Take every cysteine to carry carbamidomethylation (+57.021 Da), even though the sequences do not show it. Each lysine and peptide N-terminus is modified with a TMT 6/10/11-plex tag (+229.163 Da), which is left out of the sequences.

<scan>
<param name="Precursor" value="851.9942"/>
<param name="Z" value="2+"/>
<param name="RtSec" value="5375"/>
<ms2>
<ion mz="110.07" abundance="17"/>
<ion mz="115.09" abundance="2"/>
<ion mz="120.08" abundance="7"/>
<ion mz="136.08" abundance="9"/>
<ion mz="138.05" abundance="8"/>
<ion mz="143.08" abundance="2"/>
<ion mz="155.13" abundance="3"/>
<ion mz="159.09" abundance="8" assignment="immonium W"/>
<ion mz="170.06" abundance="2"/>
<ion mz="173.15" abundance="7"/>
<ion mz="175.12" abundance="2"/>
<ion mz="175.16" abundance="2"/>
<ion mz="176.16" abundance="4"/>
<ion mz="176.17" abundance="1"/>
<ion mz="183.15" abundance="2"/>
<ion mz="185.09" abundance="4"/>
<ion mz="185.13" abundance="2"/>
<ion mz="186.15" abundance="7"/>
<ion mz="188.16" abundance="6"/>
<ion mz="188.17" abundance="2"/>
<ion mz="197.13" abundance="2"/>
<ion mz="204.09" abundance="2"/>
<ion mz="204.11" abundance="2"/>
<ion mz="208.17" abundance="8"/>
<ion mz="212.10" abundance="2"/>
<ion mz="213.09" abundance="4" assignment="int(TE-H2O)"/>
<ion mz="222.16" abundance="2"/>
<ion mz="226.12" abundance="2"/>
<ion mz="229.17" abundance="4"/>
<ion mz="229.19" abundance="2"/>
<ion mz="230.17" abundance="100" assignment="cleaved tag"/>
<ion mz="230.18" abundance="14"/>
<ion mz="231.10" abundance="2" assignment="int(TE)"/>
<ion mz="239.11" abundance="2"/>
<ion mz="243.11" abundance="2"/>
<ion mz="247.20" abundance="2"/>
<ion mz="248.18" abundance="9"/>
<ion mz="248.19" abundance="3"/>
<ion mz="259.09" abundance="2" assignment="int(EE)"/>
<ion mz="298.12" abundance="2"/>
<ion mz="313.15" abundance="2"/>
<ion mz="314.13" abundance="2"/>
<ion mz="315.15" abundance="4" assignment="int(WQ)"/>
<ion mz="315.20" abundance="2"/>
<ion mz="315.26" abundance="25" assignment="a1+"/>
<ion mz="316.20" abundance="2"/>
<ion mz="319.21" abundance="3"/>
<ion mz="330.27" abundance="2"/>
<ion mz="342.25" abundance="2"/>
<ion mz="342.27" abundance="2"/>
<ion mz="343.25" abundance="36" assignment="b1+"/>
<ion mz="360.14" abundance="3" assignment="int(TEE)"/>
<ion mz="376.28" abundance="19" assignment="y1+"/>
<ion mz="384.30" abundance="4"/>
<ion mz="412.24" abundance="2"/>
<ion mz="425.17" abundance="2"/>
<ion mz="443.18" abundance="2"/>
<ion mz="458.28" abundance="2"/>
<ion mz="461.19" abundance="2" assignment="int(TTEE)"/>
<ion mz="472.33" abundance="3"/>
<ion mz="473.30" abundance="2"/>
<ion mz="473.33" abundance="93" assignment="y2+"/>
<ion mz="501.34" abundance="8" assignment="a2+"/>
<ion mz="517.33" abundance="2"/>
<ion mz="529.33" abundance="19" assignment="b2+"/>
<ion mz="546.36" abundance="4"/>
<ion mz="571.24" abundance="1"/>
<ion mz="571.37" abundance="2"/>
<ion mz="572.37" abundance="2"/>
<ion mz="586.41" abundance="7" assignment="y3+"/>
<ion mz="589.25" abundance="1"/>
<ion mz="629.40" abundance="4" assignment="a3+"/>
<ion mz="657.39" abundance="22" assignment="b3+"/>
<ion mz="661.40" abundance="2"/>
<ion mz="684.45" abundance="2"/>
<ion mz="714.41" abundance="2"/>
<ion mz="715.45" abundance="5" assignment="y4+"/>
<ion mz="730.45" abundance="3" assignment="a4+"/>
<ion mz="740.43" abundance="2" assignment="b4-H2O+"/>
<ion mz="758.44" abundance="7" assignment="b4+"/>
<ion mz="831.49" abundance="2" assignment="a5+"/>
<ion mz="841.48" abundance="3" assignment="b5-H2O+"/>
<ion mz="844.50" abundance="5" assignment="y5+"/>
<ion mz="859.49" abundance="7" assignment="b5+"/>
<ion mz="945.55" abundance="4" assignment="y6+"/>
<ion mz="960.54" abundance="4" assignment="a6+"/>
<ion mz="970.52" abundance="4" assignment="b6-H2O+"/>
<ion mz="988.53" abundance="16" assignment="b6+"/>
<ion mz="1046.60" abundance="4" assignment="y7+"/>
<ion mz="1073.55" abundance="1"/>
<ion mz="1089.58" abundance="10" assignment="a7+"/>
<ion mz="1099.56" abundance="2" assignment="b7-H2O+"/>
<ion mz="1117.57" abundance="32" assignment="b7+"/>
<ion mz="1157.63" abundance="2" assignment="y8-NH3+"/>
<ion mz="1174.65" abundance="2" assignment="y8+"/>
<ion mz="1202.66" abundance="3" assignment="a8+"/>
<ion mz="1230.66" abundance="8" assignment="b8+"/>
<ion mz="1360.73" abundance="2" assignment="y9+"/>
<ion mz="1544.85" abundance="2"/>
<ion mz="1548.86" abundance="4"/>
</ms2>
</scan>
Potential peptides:
* LWQTTEEIPK (99%)
PTMs: only the fixed ones
Precursor error: +1.8 ppm
Explained intensity: 70%
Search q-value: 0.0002
Protein's organism: Homo sapiens

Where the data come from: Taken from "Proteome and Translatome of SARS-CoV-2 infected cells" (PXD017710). The analysed material came from Homo sapiens. The sample: run type: fraction series; material: cells; fraction: 5. Enzymatic digestion was performed using trypsin. Fragmentation was carried out by HCD, with Q Exactive HF as the instrument.